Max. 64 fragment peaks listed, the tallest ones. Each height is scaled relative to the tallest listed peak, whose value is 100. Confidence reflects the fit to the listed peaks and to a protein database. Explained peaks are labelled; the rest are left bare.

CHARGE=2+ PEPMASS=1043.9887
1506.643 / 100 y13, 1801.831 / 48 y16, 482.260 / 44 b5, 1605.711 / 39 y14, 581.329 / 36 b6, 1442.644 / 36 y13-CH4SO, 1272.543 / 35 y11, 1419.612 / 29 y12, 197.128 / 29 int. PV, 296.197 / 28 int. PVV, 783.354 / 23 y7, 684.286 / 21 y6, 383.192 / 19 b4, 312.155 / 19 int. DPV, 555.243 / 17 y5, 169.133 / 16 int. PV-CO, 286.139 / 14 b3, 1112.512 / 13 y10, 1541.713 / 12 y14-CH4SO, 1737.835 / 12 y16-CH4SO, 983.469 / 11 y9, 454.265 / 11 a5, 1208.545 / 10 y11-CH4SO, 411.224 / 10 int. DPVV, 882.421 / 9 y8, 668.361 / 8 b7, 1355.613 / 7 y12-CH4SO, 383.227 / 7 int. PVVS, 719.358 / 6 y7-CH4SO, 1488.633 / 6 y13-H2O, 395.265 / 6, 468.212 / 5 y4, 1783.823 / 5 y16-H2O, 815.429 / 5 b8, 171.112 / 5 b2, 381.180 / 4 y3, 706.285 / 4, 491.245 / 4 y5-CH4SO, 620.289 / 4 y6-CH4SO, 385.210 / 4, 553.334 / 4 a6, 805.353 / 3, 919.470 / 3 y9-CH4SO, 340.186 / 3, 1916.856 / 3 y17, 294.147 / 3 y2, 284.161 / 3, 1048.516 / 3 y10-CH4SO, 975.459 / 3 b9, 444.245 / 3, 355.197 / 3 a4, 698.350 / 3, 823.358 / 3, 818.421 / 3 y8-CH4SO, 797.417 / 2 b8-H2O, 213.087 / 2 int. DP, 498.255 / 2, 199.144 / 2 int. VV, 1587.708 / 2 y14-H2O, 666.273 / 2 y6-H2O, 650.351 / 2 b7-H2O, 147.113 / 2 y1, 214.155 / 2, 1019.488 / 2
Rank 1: VADPVVSFC(+57.02)ETVVESSSM(+15.99)K
Confidence: 99%
Chemical formula: C88H143N21O33S2; Calculated mass: 2085.9599 Da; Mass error: +1.4 ppm; Matched intensity: 95%; Bond coverage: 17 of 18; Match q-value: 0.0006; Neutral mass: 2085.963 Da

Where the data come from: The sample material stems from Nicotiana benthamiana. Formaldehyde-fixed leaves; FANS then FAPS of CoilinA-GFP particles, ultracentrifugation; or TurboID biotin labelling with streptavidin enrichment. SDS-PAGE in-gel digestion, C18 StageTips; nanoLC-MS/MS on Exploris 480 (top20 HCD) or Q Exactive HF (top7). Conditions of this sample: material: leaf nuclear fractions and isolated Cajal bodies; extract: fluorescence-activated sorted nuclei and particles, crosslink reversed; method: label-free, Orbitrap Exploris 480, top20 HCD; pooled peak list. Proteolysis was carried out with trypsin. These are deconvoluted peaks, so an ion of higher charge, the precursor included, can appear at its 1+ m/z.